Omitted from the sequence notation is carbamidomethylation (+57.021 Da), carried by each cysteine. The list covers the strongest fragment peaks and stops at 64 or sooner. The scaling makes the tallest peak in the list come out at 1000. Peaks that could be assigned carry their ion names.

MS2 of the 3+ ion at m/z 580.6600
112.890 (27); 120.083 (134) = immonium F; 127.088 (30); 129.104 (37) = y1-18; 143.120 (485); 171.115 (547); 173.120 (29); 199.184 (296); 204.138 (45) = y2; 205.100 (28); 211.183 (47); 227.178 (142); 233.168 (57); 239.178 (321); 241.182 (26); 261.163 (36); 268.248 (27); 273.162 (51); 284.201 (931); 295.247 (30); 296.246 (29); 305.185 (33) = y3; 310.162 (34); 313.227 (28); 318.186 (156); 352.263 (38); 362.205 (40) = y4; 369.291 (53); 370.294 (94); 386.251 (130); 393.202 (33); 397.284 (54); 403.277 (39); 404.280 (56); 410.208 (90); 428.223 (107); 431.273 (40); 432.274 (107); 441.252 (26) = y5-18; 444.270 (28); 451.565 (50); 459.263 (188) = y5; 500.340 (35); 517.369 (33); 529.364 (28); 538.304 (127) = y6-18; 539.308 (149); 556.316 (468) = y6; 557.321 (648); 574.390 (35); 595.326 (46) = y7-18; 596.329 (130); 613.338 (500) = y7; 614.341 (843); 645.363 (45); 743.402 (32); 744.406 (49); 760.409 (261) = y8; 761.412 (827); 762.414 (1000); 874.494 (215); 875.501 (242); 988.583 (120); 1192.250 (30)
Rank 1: (carb)-TPWRGILLFGPPGTGK
Estimated confidence: 0.90
Elemental formula: C82H126N22O20
Theoretical neutral mass: 1738.9519 Da
Precursor error: +3.6 ppm
Matched intensity: 18%
Bonds covered: 7 of 15

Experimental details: Species: Homo sapiens. The peptides result from digestion with trypsin. Fragmentation | HCD.